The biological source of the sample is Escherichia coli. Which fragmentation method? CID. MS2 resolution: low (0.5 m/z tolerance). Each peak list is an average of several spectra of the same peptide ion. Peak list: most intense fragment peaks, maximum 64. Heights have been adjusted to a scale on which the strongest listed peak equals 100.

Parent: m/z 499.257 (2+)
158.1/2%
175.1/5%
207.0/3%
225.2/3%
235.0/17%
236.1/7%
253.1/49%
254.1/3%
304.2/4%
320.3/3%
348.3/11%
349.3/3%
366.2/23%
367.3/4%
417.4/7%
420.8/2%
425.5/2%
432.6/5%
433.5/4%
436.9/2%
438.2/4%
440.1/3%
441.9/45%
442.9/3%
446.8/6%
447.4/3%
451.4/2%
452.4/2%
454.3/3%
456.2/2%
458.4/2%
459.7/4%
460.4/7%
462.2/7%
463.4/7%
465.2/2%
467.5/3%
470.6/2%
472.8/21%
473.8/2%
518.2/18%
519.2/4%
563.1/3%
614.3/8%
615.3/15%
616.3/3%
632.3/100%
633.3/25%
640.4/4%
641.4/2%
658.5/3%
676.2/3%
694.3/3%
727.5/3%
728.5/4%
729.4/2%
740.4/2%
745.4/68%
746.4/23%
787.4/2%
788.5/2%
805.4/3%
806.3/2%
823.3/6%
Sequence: DHLNTIER
Posterior probability: 0.99
PTMs: none; Molecular formula: C41H68N14O15; Calculated mass: 996.4989 Da; Explained intensity: 72%; Bond coverage: 6 of 7
Explained peaks:
| m/z | ion |
|---|---|
| 158.1 | y1-NH3 |
| 175.1 | y1 |
| 235.0 | b2-H2O |
| 253.1 | b2 |
| 304.2 | y2 |
| 366.2 | b3 |
| 367.3 | b3 isotope |
| 441.9 | y7++ |
| 462.2 | b4-H2O |
| 518.2 | y4 |
| 519.2 | y4 isotope |
| 614.3 | y5-H2O |
| 615.3 | y5-NH3 |
| 616.3 | y5-NH3 isotope |
| 632.3 | y5 |
| 633.3 | y5 isotope |
| 694.3 | b6 |
| 745.4 | y6 |
| 746.4 | y6 isotope |
| 805.4 | b7-H2O |
| 823.3 | b7 |